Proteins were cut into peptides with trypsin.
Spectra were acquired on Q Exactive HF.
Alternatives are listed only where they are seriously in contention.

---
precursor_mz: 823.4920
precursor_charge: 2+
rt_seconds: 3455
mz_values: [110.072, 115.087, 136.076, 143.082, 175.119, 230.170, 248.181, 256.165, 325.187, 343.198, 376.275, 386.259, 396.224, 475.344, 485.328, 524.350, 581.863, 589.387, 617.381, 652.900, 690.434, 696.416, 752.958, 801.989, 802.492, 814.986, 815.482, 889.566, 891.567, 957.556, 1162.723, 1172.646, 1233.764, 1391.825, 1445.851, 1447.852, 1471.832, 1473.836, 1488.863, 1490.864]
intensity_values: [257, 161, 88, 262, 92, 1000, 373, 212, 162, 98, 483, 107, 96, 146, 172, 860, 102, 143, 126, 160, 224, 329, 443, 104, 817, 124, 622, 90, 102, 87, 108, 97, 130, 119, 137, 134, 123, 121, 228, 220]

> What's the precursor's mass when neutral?
Result 1644.969 Da; calc: (m/z − 1.00728) × 2.

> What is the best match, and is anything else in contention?
(ac)-VLSAADK(tmt)TNVK(tmt)
Match confidence: secure
Other contenders: none

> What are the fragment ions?
376.275 y1; 475.344 y2; 589.387 y3; 690.434 y4; 524.350 y5^2+; 1162.723 y6; 581.863 y6^2+; 1233.764 y7; 617.381 y7^2+; 652.900 y8^2+; 1391.825 y9; 696.416 y9^2+; 752.958 y10^2+; 814.986 parent-17^2+; 343.198 int. LSAA; 230.170 cleaved tag

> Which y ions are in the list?
y1, y2, y3, y4, y5, y6, y7, y8, y9 and y10.

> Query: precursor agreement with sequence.
With a calculated m/z of 823.4981, the error comes to -7.4 ppm.

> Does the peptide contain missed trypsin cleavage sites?
1 missed, following K7.

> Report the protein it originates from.
Hemoglobin subunit alpha (HBA, P01958), residues 2 to 12; number of other genes with the same peptide: 2.